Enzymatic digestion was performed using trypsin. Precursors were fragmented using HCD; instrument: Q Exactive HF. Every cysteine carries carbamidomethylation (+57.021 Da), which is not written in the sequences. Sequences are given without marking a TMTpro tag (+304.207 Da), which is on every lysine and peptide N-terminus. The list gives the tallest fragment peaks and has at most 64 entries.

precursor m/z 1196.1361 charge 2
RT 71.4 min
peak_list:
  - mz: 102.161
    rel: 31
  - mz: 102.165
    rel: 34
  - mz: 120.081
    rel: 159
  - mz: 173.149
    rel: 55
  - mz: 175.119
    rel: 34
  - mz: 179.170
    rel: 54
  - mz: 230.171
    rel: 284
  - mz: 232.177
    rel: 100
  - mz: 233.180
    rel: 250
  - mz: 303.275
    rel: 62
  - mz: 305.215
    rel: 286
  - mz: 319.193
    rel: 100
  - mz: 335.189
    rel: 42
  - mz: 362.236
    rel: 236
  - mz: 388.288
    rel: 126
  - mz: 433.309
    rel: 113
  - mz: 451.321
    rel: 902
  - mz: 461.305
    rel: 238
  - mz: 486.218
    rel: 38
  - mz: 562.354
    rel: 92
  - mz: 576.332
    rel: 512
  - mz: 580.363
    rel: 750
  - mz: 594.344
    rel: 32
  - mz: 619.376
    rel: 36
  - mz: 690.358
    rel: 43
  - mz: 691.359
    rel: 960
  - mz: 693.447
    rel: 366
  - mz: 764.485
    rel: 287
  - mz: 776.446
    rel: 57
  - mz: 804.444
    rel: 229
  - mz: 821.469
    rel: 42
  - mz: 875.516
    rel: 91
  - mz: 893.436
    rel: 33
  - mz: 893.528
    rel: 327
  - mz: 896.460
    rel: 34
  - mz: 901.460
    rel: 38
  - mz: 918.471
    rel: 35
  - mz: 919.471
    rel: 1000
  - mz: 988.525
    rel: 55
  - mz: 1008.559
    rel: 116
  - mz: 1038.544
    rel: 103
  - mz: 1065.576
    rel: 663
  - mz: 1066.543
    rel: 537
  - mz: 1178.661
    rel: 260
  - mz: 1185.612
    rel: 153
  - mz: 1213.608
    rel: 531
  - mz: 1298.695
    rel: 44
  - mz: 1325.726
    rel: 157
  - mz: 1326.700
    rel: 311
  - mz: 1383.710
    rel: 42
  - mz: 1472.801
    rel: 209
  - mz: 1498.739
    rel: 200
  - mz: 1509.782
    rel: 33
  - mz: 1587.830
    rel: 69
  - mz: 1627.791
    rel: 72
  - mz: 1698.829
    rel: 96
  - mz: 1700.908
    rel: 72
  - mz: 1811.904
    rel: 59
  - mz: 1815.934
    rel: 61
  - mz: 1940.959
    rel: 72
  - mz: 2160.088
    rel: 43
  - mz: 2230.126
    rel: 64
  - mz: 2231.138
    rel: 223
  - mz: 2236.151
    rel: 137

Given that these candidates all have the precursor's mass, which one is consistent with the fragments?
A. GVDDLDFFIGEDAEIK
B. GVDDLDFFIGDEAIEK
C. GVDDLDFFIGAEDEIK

B; GVDDLDFFIGDEAIEK. Totals of matched b and y ions: 24 for A, 28 for B and 22 for C.

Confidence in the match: 99%
Fragment annotation: {"451.321": "y1", "580.363": "y2", "693.447": "y3", "764.485": "y4", "893.528": "y5", "1008.559": "y6", "1065.576": "y7", "1178.661": "y8", "1325.726": "y9", "1472.801": "y10", "1587.830": "y11", "1700.908": "y12", "1815.934": "y13", "362.236": "b1", "461.305": "b2", "576.332": "b3", "691.359": "b4", "804.444": "b5", "919.471": "b6", "1066.543": "b7", "1213.608": "b8", "1326.700": "b9", "1383.710": "b10", "1498.739": "b11", "1627.791": "b12", "1698.829": "b13", "1811.904": "b14", "1940.959": "b15", "562.354": "y2-H2O", "875.516": "y5-H2O", "901.460": "b6-H2O", "433.309": "a2", "776.446": "a5", "1038.544": "a7", "1185.612": "a8", "1298.695": "a9", "120.081": "imm. F", "305.215": "cleaved tag"}